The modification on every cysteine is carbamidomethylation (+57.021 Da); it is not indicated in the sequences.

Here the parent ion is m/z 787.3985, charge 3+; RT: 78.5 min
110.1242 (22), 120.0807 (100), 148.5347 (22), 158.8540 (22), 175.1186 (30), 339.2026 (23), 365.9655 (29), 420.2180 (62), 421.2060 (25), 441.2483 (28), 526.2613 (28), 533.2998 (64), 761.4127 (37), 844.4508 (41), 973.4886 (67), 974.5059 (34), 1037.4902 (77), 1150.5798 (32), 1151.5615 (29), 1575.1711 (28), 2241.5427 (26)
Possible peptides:
  (pyro)-QPFLGTLQDNLIEM(ox)DILSASR (0.90)
Formula: C103H166N26O35S | Precursor error: +0.3 ppm | Bonds covered: 7 of 20
Ions assigned: 120.0807 = Imm-F, 175.1186 = y1, 420.2180 = y4, 526.2613 = b5, 533.2998 = y5, 761.4127 = y7, 844.4508 = y8-CH4SO, 973.4886 = y9-CH4SO, 1037.4902 = y9, 1150.5798 = y10

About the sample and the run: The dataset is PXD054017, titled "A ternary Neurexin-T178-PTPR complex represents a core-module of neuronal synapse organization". Species in the dataset: Mus musculus and Rattus norvegicus. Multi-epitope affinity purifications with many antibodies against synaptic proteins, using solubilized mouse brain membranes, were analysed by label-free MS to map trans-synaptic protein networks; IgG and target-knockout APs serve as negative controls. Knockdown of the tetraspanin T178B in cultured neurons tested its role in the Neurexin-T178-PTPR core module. Digested with trypsin.